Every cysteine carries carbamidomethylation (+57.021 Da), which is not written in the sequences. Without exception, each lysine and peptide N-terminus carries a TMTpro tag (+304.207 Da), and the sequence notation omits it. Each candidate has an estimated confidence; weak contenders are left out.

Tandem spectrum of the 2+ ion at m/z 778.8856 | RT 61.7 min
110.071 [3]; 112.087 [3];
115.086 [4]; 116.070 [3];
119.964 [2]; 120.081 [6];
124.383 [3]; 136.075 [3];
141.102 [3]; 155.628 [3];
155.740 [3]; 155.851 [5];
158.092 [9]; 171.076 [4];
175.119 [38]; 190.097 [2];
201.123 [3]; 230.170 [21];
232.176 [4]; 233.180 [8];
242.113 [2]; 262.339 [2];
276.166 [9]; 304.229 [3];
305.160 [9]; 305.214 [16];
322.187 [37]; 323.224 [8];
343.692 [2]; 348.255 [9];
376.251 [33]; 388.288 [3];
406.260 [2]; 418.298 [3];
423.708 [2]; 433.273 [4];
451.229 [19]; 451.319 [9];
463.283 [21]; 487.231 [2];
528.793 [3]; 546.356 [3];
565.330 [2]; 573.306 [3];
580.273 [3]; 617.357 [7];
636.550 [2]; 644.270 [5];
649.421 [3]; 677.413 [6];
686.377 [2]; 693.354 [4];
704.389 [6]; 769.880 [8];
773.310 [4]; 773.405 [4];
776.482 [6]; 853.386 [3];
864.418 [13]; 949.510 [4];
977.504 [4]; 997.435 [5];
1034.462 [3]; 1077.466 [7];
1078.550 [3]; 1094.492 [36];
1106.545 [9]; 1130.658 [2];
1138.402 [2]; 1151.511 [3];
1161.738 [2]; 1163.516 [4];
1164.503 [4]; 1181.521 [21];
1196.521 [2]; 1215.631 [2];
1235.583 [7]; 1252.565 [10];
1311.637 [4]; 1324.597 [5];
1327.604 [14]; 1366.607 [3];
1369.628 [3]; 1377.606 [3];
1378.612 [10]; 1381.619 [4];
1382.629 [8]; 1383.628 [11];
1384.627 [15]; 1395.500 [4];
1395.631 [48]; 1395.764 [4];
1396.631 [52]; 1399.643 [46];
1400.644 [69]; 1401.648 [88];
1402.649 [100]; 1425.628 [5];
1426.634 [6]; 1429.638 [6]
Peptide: ASPGSCLEEFR
Reliability: confident
Mods: only the fixed ones
Formula: C60[13C]7H106N16[15N]2O22S
Error: -3.8 ppm
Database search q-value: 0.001
Termini: one end was not made by the enzyme
Order not fixed by the main ion series: none
Interpreted peaks: 175.119 = y_1, 322.187 = y_2, 1094.492 = y_9, 376.251 = b_1, 1181.521 = y_10, 463.283 = b_2, 451.229 = y_3, 305.214 = intact tag, 864.418 = b_6, 305.160 = y_2-NH3, 1106.545 = b_8, 158.092 = y_1-NH3, 348.255 = a_1, 769.880 = precursor-H2O^2, 1235.583 = b_9, 1077.466 = y_9-NH3, 617.357 = b_4, 704.389 = b_5, 120.081 = F immonium, 997.435 = y_8, 644.270 = int(PGSCLE), 693.354 = y_5, 1163.516 = y_10-H2O, 977.504 = b_7, 1164.503 = y_10-NH3, 949.510 = a_7, 853.386 = y_6, 580.273 = y_4, 112.087 = R-NH3 immonium, 1078.550 = a_8, 686.377 = b_5-H2O, 242.113 = int(SPG)

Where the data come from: Sample from Homo sapiens. Protease: trypsin. The instrument was Orbitrap Exploris 480, and the fragmentation method was HCD.